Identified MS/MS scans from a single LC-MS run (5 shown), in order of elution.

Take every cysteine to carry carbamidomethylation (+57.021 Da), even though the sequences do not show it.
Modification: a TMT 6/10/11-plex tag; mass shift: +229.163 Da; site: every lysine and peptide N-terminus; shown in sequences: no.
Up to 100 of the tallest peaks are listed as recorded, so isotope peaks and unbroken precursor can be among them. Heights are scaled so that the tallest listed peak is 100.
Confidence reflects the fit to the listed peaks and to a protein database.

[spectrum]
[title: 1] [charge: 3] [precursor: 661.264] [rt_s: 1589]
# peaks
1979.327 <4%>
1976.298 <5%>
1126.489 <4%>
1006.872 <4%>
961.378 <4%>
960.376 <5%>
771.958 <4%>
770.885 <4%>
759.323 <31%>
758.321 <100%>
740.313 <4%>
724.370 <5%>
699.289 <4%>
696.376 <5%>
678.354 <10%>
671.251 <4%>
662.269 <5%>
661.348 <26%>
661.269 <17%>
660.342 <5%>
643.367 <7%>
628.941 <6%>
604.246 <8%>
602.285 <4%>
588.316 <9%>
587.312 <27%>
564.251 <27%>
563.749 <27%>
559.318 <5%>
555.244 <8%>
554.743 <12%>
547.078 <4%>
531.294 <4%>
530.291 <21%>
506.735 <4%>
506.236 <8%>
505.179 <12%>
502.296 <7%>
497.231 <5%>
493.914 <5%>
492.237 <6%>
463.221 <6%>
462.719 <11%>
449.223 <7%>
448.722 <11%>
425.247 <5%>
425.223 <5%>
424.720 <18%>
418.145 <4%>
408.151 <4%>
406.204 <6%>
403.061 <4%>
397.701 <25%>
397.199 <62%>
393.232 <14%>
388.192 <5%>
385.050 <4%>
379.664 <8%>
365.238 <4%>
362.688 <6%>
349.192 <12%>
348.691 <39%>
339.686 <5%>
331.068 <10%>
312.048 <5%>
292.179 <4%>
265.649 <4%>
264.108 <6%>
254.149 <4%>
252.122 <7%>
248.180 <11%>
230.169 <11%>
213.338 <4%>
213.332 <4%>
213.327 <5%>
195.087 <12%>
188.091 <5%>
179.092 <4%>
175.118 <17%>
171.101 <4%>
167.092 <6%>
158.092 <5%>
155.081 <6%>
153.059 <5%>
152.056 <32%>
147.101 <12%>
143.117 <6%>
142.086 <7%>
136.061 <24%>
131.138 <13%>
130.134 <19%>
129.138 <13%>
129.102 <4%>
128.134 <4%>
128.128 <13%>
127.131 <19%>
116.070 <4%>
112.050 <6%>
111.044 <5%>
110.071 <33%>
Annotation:
imm. H	110.071
reporter ion	127.131
reporter ion	128.128
reporter ion	128.134
reporter ion	129.138
reporter ion	130.134
reporter ion	131.138
int. PG	155.081
y1-NH3+	158.092
int. HG-CO	167.092
y1+	175.118
int. HG	195.087
cleaved tag	230.169
int. PGV	254.149
b2++	265.649
int. SY(+79.97)	331.068
b4++	362.688
a1+	365.238
y6++	379.664
b1+	393.232
b5-H3PO4++	397.199
b5-H3PO4++ isotope	397.701
y2+	418.145
b6-H3PO4++	462.719
b6-H3PO4++ isotope	463.221
a2+	502.296
y3+	505.179
b7-H3PO4++	506.236
b7-H3PO4++ isotope	506.735
b2+	530.291
b2+ isotope	531.294
a3+	559.318
b8-H3PO4++	563.749
b8-H3PO4++ isotope	564.251
b3+	587.312
b3+ isotope	588.316
y4+	604.246
precursor+++	661.269
a4+	696.376
b4+	724.370
y6-H2O+	740.313
y6+	758.321
y6+ isotope	759.323
y8+	960.376
y8+ isotope	961.378
b8-H3PO4+	1126.489
Leading candidate: YHGHS(+79.97)MSDPGVSY(+79.97)R (99%)
Cleavages seen: 10 of 13; Precursor neutral mass: 1980.770 Da; Order not shown by the fragments: S5-M6, S7-D8, P9-G10

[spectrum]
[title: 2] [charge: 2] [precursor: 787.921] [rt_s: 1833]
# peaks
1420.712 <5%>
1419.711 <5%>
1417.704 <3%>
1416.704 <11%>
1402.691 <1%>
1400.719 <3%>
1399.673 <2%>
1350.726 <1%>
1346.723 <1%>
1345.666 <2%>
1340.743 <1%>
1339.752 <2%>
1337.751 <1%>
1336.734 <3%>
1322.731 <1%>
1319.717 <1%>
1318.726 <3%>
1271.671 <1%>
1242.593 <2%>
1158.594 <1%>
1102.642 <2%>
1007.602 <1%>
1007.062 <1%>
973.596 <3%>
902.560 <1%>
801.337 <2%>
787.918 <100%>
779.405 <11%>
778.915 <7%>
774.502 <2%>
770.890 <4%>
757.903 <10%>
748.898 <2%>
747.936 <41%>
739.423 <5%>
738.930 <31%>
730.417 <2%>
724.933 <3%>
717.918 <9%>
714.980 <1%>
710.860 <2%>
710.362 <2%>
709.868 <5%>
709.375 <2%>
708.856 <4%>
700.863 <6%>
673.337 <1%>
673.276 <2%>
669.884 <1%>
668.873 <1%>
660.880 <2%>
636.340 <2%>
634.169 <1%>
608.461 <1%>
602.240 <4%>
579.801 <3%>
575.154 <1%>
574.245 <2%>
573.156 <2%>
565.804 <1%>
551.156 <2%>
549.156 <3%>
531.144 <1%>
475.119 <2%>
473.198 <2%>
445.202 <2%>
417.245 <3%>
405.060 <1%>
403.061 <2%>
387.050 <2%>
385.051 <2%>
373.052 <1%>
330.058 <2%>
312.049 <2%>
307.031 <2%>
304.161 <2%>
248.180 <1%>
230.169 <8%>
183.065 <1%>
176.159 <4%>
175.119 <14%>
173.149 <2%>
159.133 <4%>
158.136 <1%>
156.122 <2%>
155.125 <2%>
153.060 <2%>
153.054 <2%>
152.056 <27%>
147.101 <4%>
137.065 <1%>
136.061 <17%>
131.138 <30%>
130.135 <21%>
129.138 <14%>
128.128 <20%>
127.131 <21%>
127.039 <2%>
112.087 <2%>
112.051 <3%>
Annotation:
imm. R-NH3	112.087
reporter ion	127.131
reporter ion	128.128
reporter ion	129.138
reporter ion	130.135
reporter ion	131.138
y1+	175.119
cleaved tag	230.169
y2+	304.161
y3+	417.245
a1+	445.202
b1+	473.198
a2+	574.245
b5++	579.801
b2+	602.240
b6++	636.340
b3+	673.276
b7++	700.863
precursor-H3PO4++	738.930
y4+	774.502
precursor-H2O++	778.915
precursor-NH3++	779.405
precursor++	787.918
b4+	801.337
y5+	902.560
y6+	973.596
y7+	1102.642
b5+	1158.594
b6+	1271.671
b7+	1400.719
Leading candidate: Y(+79.97)EAQKLER (99%)
Cleavages seen: 7 of 7; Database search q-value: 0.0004; Precursor neutral mass: 1573.827 Da; Order not shown by the fragments: none

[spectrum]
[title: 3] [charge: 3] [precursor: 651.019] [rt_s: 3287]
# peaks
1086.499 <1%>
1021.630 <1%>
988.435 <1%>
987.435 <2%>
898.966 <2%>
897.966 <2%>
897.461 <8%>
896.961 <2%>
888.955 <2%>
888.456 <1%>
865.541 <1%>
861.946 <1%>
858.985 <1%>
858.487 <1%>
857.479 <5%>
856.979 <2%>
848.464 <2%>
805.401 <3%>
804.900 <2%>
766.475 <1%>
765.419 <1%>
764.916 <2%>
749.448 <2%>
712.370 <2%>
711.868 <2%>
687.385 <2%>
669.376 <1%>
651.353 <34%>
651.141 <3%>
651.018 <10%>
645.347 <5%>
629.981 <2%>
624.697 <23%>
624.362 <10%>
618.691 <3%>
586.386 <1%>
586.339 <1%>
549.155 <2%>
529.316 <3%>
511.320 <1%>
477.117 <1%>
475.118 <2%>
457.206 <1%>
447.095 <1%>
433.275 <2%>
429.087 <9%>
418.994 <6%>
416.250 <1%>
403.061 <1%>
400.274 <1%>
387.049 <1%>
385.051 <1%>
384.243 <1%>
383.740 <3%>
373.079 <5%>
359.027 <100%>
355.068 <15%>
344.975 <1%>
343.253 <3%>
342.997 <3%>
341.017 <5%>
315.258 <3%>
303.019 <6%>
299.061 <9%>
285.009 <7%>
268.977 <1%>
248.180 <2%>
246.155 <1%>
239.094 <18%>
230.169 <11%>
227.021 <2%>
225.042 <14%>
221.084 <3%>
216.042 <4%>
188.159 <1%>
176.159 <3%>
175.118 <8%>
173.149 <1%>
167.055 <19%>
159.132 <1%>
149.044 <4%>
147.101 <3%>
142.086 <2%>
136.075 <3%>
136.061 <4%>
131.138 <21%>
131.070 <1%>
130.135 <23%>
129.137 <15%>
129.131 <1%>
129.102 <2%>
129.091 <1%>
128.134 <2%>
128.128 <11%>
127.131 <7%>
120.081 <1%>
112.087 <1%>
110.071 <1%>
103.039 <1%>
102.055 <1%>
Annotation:
imm. E	102.055
imm. R-NH3	112.087
reporter ion	127.131
reporter ion	128.128
reporter ion	128.134
reporter ion	129.131
reporter ion	129.137
reporter ion	130.135
reporter ion	131.138
imm. Y	136.075
y1+	175.118
imm. Y(ph)	216.042
cleaved tag	230.169
y2+	246.155
a1+	315.258
b1+	343.253
y4++	383.740
y4++ isotope	384.243
b2+	400.274
y5++	433.275
y7++	511.320
b3+	529.316
b4+	586.339
y3-NH3+	586.386
precursor-NH3+++	645.347
precursor+++	651.018
b5-H2O+	669.376
b5+	687.385
y10++	711.868
y10++ isotope	712.370
y4-NH3+	749.448
y4+	766.475
y12++	804.900
y12++ isotope	805.401
y5+	865.541
b7+	987.435
b7+ isotope	988.435
y7+	1021.630
b8+	1086.499
Leading candidate: IGEGTY(+79.97)GVVYKAR (90%)
Cleavages seen: 11 of 12; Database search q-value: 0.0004; Precursor neutral mass: 1950.035 Da; Order not shown by the fragments: Y10-K11

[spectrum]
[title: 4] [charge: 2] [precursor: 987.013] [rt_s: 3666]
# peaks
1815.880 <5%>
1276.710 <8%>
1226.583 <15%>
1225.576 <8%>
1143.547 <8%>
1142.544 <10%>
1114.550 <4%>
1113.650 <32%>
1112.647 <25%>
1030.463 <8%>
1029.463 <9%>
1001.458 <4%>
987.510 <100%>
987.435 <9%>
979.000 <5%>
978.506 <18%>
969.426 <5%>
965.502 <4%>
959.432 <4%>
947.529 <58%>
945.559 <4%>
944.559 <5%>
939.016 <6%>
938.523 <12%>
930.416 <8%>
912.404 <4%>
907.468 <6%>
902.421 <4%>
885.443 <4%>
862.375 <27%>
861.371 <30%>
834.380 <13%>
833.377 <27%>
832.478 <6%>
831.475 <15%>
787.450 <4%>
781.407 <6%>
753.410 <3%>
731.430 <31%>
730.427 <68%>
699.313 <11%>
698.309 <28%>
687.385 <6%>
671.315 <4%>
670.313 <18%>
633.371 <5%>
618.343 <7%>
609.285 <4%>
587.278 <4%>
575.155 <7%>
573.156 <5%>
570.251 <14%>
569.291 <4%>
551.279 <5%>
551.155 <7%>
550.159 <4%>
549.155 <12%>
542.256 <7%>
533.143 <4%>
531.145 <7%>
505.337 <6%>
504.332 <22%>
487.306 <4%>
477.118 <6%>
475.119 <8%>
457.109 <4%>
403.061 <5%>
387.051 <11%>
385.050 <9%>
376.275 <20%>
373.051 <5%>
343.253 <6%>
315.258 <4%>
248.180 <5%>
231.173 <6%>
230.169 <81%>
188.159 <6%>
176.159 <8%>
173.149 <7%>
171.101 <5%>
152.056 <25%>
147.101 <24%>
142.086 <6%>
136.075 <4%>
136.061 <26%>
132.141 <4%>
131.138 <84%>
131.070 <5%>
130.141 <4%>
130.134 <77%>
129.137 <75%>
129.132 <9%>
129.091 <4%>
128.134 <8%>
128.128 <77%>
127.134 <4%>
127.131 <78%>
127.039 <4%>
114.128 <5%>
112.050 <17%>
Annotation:
reporter ion	127.131
reporter ion	127.134
reporter ion	128.128
reporter ion	128.134
reporter ion	129.132
reporter ion	129.137
reporter ion	130.134
reporter ion	130.141
reporter ion	131.138
reporter ion isotope	132.141
imm. Y	136.075
cleaved tag	230.169
cleaved tag isotope	231.173
y1+	376.275
y2-NH3+	487.306
y2+	504.332
y2+ isotope	505.337
a2+	542.256
b2+	570.251
y3+	633.371
a3+	670.313
a3+ isotope	671.315
b3+	698.309
b3+ isotope	699.313
y4+	730.427
y4+ isotope	731.430
y5+	831.475
y5+ isotope	832.478
a4+	833.377
a4+ isotope	834.380
b4+	861.371
b4+ isotope	862.375
y6+	944.559
y6+ isotope	945.559
b6+	1029.463
b6+ isotope	1030.463
y8+	1112.647
y8+ isotope	1113.650
a7+	1114.550
b7+	1142.544
b7+ isotope	1143.547
b8-H2O+	1225.576
Leading candidate: PY(+79.97)QYPALTPEQK (98%)
Cleavages seen: 9 of 11; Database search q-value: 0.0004; Precursor neutral mass: 1972.011 Da; Order not shown by the fragments: P1-Y2, P5-A6

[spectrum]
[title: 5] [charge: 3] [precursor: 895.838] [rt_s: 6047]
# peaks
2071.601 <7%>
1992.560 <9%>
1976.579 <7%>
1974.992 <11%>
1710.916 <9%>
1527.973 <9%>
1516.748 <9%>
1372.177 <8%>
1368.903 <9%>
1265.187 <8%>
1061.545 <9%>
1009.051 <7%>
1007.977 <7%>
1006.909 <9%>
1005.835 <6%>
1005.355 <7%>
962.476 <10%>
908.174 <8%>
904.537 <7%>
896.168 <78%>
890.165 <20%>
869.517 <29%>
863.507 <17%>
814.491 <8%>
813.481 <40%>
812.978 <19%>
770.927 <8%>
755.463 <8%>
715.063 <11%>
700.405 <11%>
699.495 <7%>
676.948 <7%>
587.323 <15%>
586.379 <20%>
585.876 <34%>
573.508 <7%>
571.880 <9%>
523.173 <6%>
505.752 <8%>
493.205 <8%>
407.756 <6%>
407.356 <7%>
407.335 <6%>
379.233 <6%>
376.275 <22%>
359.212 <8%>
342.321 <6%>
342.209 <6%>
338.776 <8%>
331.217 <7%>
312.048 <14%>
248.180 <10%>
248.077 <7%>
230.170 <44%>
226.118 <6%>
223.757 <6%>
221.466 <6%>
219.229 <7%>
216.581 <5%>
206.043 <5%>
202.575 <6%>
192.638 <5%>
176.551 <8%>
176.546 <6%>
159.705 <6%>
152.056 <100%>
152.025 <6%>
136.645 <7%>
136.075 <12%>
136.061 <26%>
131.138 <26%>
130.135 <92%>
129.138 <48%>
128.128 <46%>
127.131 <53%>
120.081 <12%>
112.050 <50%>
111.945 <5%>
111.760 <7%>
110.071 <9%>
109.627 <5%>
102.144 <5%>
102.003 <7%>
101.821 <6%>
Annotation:
reporter ion	127.131
reporter ion	128.128
reporter ion	129.138
reporter ion	130.135
reporter ion	131.138
imm. Y	136.075
cleaved tag	230.170
a1+	331.217
b1+	359.212
y1+	376.275
b6++	585.876
b6++ isotope	586.379
b3+	587.323
b4+	700.405
b9++	755.463
b10++	812.978
precursor-NH3+++	890.165
y5+	962.476
y6+	1061.545
Leading candidate: EVELLKPIEDVTIY(+79.97)EK (99%)
Cleavages seen: 8 of 15; Precursor neutral mass: 2684.492 Da; Order not shown by the fragments: V2-E3, L5-K6, P7-E9, T12-E15

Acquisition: Sample organism: Homo sapiens. The enzyme used for digestion was trypsin. Note that fragmentation was by HCD.